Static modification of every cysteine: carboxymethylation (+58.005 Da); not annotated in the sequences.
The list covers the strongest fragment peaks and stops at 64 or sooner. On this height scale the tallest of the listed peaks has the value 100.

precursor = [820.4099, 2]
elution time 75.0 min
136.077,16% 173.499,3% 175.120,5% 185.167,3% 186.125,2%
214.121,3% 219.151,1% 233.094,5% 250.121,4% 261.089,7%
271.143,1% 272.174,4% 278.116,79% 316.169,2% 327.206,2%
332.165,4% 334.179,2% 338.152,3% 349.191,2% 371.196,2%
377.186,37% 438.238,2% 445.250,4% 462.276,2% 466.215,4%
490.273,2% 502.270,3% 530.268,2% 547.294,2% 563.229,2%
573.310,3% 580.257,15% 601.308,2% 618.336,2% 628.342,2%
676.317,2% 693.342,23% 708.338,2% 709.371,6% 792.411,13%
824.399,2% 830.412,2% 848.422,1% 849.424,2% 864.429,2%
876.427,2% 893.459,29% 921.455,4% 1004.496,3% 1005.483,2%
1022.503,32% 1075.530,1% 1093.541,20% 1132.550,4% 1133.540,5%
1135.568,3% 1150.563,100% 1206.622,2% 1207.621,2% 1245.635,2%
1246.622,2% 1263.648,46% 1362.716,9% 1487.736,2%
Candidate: YNVLGAETVLNQM[+31.9898]R
Probability: 0.90
Not ruled out: none close
Modified residues: dioxidation on M13
Chemical formula: C69H114N20O24S
Monoisotopic mass: 1638.8036 Da
Precursor mass error: +1.0 ppm
Matched intensity: 88%
Bonds covered: 12 of 13
Marked peaks:
136.077: imm. Y
175.120: y(1)
186.125: int. NV-CO
214.121: int. NV
250.121: a(2)
261.089: b(2)-NH3
278.116: b(2)
327.206: int. NVL
338.152: y(2)
349.191: a(3)
371.196: int. LGAE
377.186: b(3)
462.276: a(4)
466.215: y(3)
490.273: b(4)
530.268: b(5)-NH3
547.294: b(5)
563.229: y(4)-NH3
580.257: y(4)
601.308: b(6)-NH3
618.336: b(6)
676.317: y(5)-NH3
693.342: y(5)
792.411: y(6)
830.412: b(8)-H2O
848.422: b(8)
876.427: y(7)-NH3
893.459: y(7)
1004.496: y(8)-H2O
1005.483: y(8)-NH3
1022.503: y(8)
1075.530: y(9)-H2O
1093.541: y(9)
1132.550: y(10)-H2O
1133.540: y(10)-NH3
1150.563: y(10)
1245.635: y(11)-H2O
1246.622: y(11)-NH3
1263.648: y(11)
1362.716: y(12)

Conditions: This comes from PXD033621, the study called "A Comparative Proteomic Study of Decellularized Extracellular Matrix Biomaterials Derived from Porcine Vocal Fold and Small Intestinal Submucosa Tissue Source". Sample organism: Sus scrofa. Proteins were proteolysed with trypsin. Instrument: Orbitrap Fusion.